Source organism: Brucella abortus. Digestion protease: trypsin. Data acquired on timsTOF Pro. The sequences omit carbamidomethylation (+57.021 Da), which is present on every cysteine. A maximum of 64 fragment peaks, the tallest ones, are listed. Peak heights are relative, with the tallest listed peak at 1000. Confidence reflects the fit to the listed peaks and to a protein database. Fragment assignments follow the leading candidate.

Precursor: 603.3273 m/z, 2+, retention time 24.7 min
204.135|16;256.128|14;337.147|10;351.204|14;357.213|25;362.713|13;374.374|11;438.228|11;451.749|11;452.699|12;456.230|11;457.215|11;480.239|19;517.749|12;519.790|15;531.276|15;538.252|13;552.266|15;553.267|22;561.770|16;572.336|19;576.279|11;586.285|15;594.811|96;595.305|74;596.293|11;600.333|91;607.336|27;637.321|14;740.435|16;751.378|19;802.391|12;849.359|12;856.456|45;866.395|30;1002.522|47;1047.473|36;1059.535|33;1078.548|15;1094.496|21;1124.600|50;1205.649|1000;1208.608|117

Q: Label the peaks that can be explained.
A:
  204.135 y2 +GK
  351.204 y3 +F
  600.333 b5
  1002.522 b9
  1059.535 b10 +G
  572.336 a5
  594.811 prec-NH3 2+
  1205.649 prec

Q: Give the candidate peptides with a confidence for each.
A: RVNMVPASFGK (secure)

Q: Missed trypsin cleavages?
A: 1, after R1.

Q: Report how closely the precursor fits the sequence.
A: The mass error is +1.1 ppm, as the calculated m/z is 603.3266.